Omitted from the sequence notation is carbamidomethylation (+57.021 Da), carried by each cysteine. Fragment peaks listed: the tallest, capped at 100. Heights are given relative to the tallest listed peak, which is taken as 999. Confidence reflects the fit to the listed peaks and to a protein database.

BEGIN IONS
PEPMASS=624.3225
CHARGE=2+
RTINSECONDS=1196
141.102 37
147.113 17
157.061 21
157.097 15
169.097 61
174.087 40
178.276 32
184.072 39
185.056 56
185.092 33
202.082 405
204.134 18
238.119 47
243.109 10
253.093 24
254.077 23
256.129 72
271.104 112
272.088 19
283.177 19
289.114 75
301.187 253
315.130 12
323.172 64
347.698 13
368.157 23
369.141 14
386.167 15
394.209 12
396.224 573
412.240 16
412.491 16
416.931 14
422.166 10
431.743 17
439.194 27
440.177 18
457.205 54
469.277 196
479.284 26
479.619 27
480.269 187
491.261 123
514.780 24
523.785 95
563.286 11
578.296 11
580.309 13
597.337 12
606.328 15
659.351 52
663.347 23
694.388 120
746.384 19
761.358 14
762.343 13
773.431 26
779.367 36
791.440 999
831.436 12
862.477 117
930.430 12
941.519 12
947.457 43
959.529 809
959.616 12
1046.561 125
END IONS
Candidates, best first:
#1 NSSPAPPQPAPGK	very strong, 99%
Chemical formula: C54H86N16O18
Precursor error: -0.1 ppm
Share of listed intensity explained: 92%
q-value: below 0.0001
Assignments: {"141.102": "int. PA-CO", "147.113": "y1", "157.097": "int. SP-CO", "169.097": "int. PA", "174.087": "a2", "184.072": "b2-H2O", "185.056": "b2-NH3", "185.092": "int. SP", "202.082": "b2", "204.134": "y2", "238.119": "int. SPA-H2O", "256.129": "int. SPA", "271.104": "b3-H2O", "272.088": "b3-NH3", "283.177": "y3-H2O", "289.114": "b3", "301.187": "y3", "323.172": "int. PPQ", "347.698": "y7(2+)", "368.157": "b4-H2O", "369.141": "b4-NH3", "386.167": "b4", "394.209": "int. APPQ", "396.224": "y8(2+)", "431.743": "y9(2+)", "439.194": "b5-H2O", "440.177": "b5-NH3", "457.205": "b5", "469.277": "y5", "480.269": "y10(2+)", "491.261": "int. PAPPQ", "514.780": "y11-H2O(2+)", "523.785": "y11(2+)", "580.309": "y6-NH3", "597.337": "y6", "694.388": "y7", "761.358": "b8-H2O", "762.343": "b8-NH3", "779.367": "b8", "791.440": "y8", "862.477": "y9", "930.430": "b10-NH3", "947.457": "b10", "959.529": "y10", "1046.561": "y11"}

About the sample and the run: The study covers Homo sapiens and Mus musculus. PAC digest on HILIC beads (KingFisher) with trypsin; nanoLC on 25 cm Aurora C18 column, 70 min gradient; Orbitrap Fusion Lumos, DIA mode (45 windows). The digest was prepared with trypsin. Mass spectrometer Orbitrap Fusion Lumos, fragmentation HCD.